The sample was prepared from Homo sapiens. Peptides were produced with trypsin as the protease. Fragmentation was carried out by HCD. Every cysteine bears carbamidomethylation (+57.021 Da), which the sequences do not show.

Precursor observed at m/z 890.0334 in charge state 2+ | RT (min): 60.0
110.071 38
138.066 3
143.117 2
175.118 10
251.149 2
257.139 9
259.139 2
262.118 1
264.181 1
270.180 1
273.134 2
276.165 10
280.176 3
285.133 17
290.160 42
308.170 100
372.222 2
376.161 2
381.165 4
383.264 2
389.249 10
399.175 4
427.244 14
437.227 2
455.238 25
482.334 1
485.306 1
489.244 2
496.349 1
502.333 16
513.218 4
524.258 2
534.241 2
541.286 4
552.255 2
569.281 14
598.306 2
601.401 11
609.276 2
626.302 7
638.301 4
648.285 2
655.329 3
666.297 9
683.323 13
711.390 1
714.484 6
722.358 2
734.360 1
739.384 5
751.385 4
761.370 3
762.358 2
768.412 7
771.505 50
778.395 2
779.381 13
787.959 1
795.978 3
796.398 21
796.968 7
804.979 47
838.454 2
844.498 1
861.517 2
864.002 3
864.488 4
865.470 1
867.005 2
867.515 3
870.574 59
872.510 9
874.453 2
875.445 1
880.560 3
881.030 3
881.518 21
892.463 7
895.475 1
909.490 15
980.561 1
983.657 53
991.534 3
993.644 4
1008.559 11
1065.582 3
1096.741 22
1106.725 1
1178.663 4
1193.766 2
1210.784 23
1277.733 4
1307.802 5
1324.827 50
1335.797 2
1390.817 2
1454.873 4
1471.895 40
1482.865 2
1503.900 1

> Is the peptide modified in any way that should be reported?
No, there is none to report.

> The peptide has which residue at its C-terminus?
The residue is arginine (R).

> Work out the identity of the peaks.
- 110.071: imm H
- 143.117: a2
- 175.118: y1
- 251.149: LH internal
- 257.139: HF-CO internal
- 259.139: y2-NH3
- 262.118: FN internal
- 270.180: IVG internal
- 276.165: y2
- 280.176: a3
- 285.133: HF internal
- 290.160: b3-H2O
- 308.170: b3
- 372.222: y3-NH3
- 376.161: FNN internal
- 383.264: LIVG internal
- 389.249: y3
- 399.175: HFN internal
- 427.244: a4
- 437.227: b4-H2O
- 455.238: b4
- 485.306: y4-NH3
- 489.244: FNNL internal
- 502.333: y4
- 513.218: HFNN internal
- 541.286: a5
- 552.255: b5-NH3
- 569.281: b5
- 601.401: y5
- 655.329: a6
- 666.297: b6-NH3
- 683.323: b6
- 714.484: y6
- 771.505: y7
- 778.395: b7-H2O
- 779.381: b7-NH3
- 795.978: y14-H2O 2+
- 804.979: y14 2+
- 861.517: y15 2+
- 870.574: y8
- 881.030: parent-H2O 2+
- 881.518: parent-NH3 2+
- 892.463: b8-NH3
- 909.490: b8
- 980.561: a9
- 983.657: y9
- 991.534: b9-NH3
- 1008.559: b9
- 1065.582: b10
- 1096.741: y10
- 1178.663: b11
- 1193.766: y11-NH3
- 1210.784: y11
- 1277.733: b12
- 1307.802: y12-NH3
- 1324.827: y12
- 1390.817: b13
- 1454.873: y13-NH3
- 1471.895: y13
- 1503.900: b14

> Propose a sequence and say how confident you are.
GLHFNNLIVGLVLLTR (0.99)

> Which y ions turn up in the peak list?
y1, y2, y3, y4, y5, y6, y7, y8, y9, y10, y11, y12, y13, y14 and y15.

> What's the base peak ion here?
m/z 308.170 = b3; the first 3 residues (GLH), charge 1+.